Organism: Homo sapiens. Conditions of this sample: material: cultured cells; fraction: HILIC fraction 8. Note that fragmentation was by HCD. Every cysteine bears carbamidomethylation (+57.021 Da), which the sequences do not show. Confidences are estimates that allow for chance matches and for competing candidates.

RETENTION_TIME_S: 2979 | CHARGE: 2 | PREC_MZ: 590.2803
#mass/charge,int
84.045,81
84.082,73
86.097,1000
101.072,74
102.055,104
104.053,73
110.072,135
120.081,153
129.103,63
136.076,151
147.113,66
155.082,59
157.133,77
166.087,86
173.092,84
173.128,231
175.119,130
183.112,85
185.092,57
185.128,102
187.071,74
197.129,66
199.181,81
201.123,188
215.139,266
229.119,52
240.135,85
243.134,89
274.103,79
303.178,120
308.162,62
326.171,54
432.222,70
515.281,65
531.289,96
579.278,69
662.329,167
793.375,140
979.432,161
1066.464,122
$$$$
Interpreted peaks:
  175.119 y(1) +R
  303.178 y(2) +Q
  432.222 y(3) +E
  531.289 y(4) +V
  662.329 y(5) +M
  793.375 y(6) +M
  979.432 y(8) +GE
  1066.464 y(9) +S
  201.123 b(2) +LS
  183.112 b(2)-H2O
  240.135 b(3)-H2O
  173.128 a(2)
  187.071 internal GE
  229.119 internal VE
  274.103 internal SGE
  84.045 immonium E-H2O
  86.097 immonium L/I
  101.072 immonium Q
  102.055 immonium E
  104.053 immonium M
Top hit: LSGEMMVEQR 0.99
Precursor mass error: +3.1 ppm | Matched intensity: 63% | Bond coverage: 8 of 9 | Measured neutral mass: 1178.546 Da | Order taken from the database: G3-E4